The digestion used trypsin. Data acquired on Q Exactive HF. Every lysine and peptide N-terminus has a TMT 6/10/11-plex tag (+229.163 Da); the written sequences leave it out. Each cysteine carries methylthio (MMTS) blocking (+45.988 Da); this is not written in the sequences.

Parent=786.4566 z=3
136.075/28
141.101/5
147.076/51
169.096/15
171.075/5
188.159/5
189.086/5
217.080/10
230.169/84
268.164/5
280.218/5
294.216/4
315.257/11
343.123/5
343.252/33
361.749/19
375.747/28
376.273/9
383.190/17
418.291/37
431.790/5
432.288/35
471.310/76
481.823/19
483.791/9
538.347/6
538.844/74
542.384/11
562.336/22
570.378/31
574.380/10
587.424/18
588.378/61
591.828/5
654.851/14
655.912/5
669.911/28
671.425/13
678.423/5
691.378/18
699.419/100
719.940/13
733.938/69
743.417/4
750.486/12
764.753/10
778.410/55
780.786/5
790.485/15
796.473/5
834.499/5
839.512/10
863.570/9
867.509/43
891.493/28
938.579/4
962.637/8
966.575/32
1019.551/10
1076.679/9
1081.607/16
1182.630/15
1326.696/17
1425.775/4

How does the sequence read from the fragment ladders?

Precursor neutral mass is 2356.348 Da (m/z 786.4566, charge state 3+).

y series, C-terminal residue first, counted from water plus a proton (19.018):
y1 376.273: +357.255 = K(+229.16)
y ion 562.336: +186.063 = tentatively W, or A + D, or E + G, order unknown
y ion 691.378: +129.042 = E
y ion 778.410: +87.032 = S
y ion 891.493: +113.083 = L/I
y ion 1019.551: +128.058 = Q
From the end of the y ladder to the whole peptide (MH+): 1337.80 = residues left unassigned

b fragments, read from the N-terminus, starting with one proton (1.007):
b1 587.424: +586.417 = K(+229.16) with the terminal +229.16
b2 750.486: +163.062 = Y
b3 863.570: +113.084 = L/I
b4 962.637: +99.067 = V
b5 1076.679: +114.042 = N

From b 1076.679, y 1019.551 and the neutral mass: 262.13 = tentatively V + Y, order unknown

Putting the steps together: KYLVN<gap 262.13>QLSE<gap 186.063>K. This is not a full sequence. Any L could be I.

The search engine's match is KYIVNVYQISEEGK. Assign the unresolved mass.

The gap of 262.13 is VY, calculated 262.132.
The gap of 186.063 is EG, calculated 186.064.
Its calculated mass is 2356.361 Da, and the precursor gives 2356.348.

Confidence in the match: high, 99%
Peak annotations: 230.169 [cleaved tag], 538.844 [b5(2+)], 733.938 [b8(2+)], 588.378 [b6(2+)], 778.410 [y5], 432.288 [b3(2+)], 669.911 [b7(2+)], 891.493 [y6], 375.747 [b2(2+)], 136.075 [Imm-Y], 562.336 [y3], 481.823 [b4(2+)], 587.424 [b1], 691.378 [y4], 790.485 [b9(2+)], 750.486 [b2], 1019.551 [y7], 217.080 [int(SE)], 376.273 [y1], 863.570 [b3], 1076.679 [b5], 962.637 [b4], 780.786 [precursor-17(3+)], 189.086 [int(SE-28)], 294.216 [b1(2+)]